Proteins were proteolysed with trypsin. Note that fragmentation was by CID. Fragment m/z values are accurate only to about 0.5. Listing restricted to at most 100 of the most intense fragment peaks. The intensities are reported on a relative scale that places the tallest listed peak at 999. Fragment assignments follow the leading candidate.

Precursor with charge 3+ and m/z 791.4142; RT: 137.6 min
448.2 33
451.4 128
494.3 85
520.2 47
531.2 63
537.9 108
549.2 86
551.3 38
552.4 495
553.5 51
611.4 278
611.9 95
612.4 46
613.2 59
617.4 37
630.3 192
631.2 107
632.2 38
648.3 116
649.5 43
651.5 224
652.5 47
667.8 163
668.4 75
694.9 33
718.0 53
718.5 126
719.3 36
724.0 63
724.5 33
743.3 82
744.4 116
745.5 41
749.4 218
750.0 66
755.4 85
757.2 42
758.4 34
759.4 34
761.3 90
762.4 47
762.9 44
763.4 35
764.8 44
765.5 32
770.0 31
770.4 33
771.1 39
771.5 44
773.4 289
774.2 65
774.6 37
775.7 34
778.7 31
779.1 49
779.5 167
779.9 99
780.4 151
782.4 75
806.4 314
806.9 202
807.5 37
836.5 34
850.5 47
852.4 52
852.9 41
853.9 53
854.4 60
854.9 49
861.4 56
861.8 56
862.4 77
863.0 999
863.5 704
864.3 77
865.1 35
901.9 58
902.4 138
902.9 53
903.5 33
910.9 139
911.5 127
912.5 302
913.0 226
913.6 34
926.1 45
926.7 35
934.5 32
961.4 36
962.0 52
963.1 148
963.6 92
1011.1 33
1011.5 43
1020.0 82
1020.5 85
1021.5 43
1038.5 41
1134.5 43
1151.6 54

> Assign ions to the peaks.
451.4 [y1]; 552.4 [y2]; 651.5 [y3]; 779.5 [y4]; 850.5 [y5]; 537.9 [y7++]; 611.4 [y8++]; 667.8 [y9++]; 749.4 [y10++]; 806.4 [y11++]; 863.0 [y12++]; 912.5 [y13++]; 963.1 [y14++]; 1020.0 [y15++]; 448.2 [b4]; 549.2 [b5]; 648.3 [b6]; 761.3 [b7]; 1038.5 [b9]; 1151.6 [b10]; 910.9 [b16++]; 531.2 [b5-H2O]; 630.3 [b6-H2O]; 743.3 [b7-H2O]; 744.4 [b7-NH3]; 553.5 [y2 iso1]; 652.5 [y3 iso1]; 745.5 [b7-NH3 iso1]; 762.4 [b7 iso1]

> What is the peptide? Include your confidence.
{"SDMNTVLNYIFSHAQVTK[TMTpro]": "very high"}